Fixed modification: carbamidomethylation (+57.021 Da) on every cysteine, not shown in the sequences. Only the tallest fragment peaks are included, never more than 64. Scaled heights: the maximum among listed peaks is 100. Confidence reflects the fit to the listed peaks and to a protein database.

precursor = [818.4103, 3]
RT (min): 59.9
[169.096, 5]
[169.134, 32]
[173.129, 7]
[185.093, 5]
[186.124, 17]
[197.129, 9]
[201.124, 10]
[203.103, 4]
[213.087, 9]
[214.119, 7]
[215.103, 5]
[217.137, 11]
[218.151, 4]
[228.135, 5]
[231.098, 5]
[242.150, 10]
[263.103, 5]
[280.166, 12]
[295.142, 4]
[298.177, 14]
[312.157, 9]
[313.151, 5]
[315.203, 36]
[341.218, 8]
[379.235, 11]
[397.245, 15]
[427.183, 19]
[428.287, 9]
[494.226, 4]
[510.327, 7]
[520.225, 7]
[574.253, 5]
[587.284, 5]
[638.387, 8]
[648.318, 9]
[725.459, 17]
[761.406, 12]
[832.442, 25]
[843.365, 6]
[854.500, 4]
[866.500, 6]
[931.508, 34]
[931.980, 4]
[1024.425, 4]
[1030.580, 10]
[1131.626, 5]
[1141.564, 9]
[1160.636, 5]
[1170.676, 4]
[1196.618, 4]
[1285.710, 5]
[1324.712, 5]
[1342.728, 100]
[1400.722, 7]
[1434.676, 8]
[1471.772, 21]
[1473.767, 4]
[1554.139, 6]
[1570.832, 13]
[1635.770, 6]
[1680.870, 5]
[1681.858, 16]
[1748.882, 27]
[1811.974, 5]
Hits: {"ETVDFISNFDDSTKEPTVLPAK": 0.90}
Formula: C109H169N25O39
Theoretical neutral mass: 2452.2010 Da
Precursor error: +3.3 ppm
Intensity explained: 27%
Bond coverage: 10 of 21
Order taken from the database: E1-T2, V3-I6, S7-F9, S12-K14, P16-V18, A21-K22
Ions assigned:
201.124	y2-NH3
203.103	a2
213.087	b2-H2O
218.151	y2
231.098	b2
298.177	y3-NH3
312.157	b3-H2O
315.203	y3
427.183	b4-H2O
428.287	y4
510.327	y5-NH3
574.253	b5-H2O
725.459	y7
854.500	y8
1170.676	y11
1285.710	y12
1400.722	y13
1748.882	y16

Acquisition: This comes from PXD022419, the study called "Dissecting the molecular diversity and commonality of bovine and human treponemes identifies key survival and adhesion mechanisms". Sample conditions: organism: Treponema phagedenis; material: cell pellet. Enzyme used for proteolysis: trypsin. Spectrometer: Q Exactive.